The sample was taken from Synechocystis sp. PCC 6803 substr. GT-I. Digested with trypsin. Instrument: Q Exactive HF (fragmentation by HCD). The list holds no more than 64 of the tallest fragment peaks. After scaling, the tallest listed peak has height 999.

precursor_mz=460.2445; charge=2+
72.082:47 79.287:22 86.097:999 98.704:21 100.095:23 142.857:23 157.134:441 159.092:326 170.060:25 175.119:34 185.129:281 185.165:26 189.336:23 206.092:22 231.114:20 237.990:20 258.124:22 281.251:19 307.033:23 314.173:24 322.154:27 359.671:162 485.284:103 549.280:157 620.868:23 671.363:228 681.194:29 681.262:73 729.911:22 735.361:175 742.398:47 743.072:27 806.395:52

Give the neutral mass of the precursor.
Using (m/z − 1.00728) × 2, the mass is 918.474 Da.

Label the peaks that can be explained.
* 175.119 = y1+
* 322.154 = y2+
* 549.280 = y4+
* 735.361 = y5+
* 806.395 = y6+
* 185.129 = b2+
* 485.284 = y4-CH4SO+
* 671.363 = y5-CH4SO+
* 359.671 = y5-NH3++
* 742.398 = y6-CH4SO+
* 157.134 = a2+
* 258.124 = int. AW
* 86.097 = imm L/I
* 159.092 = imm W

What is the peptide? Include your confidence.
IAWNLM(+15.99)R (firm, 99%)

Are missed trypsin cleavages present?
There are none.

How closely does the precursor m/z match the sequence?
We calculate m/z 460.2446, so the error is -0.1 ppm.

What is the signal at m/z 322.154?
Ion y2+ is the peak at m/z 322.154: the last 2 residues (MR), charge 1+.